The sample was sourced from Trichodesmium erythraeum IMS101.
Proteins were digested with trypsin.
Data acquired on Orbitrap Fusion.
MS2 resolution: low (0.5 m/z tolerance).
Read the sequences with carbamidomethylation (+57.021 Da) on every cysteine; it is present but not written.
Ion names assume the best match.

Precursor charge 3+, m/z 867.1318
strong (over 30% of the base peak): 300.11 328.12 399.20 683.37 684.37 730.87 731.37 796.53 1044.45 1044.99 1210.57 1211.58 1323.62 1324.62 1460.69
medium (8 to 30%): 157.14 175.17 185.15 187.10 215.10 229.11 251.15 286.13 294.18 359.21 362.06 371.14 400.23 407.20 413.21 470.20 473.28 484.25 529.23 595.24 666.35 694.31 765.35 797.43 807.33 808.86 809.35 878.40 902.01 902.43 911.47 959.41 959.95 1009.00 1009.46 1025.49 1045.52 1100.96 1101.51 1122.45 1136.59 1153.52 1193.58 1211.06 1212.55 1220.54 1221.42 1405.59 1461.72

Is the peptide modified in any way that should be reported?
No reportable modification.

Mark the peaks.
175.17 y1
359.21 y3
473.28 y4
683.37 y6
796.53 y7
911.47 y8
1025.49 y9
1153.52 y10
1210.57 y11
1323.62 y12
1460.69 y13
731.37 y13 2+
809.35 y15 2+
902.01 y17 2+
959.95 y18 2+
1009.00 y19 2+
1044.99 y20 2+
1101.51 y21 2+
215.10 b2
328.12 b3
399.20 b4
157.14 y1-H2O
229.11 y2-NH3
666.35 y6-NH3
187.10 a2
300.11 a3
371.14 a4
484.25 a5
1136.59 y22 2+ or y10-NH3
1193.58 y11-NH3 or y23 2+
400.23 b4 13C
684.37 y6 13C
1324.62 y12 13C
1461.72 y13 13C

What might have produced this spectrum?
VDLAIAVDADGVHLGQNDIPLNIAR
Confidence in the match: 99%